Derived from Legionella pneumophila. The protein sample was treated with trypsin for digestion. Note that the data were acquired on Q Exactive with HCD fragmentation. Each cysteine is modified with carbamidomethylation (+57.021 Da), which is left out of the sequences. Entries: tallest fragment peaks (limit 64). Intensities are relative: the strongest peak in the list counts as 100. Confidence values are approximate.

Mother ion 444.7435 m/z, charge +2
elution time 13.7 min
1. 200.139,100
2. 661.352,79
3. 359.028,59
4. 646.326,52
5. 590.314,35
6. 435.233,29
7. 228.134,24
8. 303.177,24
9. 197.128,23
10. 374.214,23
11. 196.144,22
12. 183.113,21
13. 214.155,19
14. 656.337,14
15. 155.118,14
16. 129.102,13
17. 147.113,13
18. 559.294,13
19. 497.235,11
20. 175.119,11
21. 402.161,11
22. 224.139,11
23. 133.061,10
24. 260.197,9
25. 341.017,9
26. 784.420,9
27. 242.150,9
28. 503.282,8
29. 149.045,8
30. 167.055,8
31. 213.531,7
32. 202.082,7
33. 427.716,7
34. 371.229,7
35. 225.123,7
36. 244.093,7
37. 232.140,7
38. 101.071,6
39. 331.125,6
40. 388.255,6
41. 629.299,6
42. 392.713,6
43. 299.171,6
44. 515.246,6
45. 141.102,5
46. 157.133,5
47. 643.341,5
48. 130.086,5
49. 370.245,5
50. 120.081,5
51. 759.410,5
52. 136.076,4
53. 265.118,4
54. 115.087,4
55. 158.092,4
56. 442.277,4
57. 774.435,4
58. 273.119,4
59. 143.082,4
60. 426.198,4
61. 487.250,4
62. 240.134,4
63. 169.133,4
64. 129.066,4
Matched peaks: 101.071 (imm Q), 129.102 (y1-H2O), 130.086 (y1-NH3), 147.113 (y1), 200.139 (a2), 228.134 (b2), 260.197 (y2), 299.171 (b3), 331.125 (int SDQ), 370.245 (y3-H2O), 371.229 (y3-NH3), 388.255 (y3), 402.161 (int ASDQ), 503.282 (y4), 590.314 (y5), 643.341 (y6-H2O), 661.352 (y6), 774.435 (y7)
Best match: NLASDQLK
Confidence: 99%
Competing matches: none found
Chemical formula: C37H65N11O14; Calculated monoisotopic mass: 887.4712 Da